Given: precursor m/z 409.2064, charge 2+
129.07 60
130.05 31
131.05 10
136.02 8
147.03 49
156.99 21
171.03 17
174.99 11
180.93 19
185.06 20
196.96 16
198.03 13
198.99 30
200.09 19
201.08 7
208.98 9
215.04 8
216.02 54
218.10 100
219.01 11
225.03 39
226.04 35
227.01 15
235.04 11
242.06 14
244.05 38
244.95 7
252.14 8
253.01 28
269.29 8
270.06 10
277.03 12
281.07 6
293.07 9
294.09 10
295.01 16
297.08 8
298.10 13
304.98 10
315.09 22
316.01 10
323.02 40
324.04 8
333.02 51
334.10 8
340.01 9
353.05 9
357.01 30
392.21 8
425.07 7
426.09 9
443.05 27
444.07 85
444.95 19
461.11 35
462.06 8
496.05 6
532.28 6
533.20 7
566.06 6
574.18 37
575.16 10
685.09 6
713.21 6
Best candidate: NELQDAK
Conf.: 0.98
Molecular formula: C33H56N10O14 | Monoisotopic mass: 816.3977 Da | Protein: Talin-2 (TLN2, Q9Y4G6) | Residues: 1064-1070 | Species: Homo sapiens | Order taken from the database: N1-E2
Annotation: 129.07: y1-H2O | 147.03: y1 | 216.02: a2 | 218.10: y2 | 244.05: b2 | 315.09: y3-H2O | 333.02: y3 | 340.01: b3-NH3 | 357.01: b3 | 461.11: y4 | 462.06: y4 iso1 | 574.18: y5 | 575.16: y5 iso1

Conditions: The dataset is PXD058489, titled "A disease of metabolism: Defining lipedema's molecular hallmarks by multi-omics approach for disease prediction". Derived from Homo sapiens. Experimental condition: run type: fraction series; material: subcutaneous adipose tissue; fraction: gel slice 1. Protein cleavage by trypsin. The spectra were recorded on Orbitrap Fusion Lumos. Fragment tolerance: 0.5 m/z.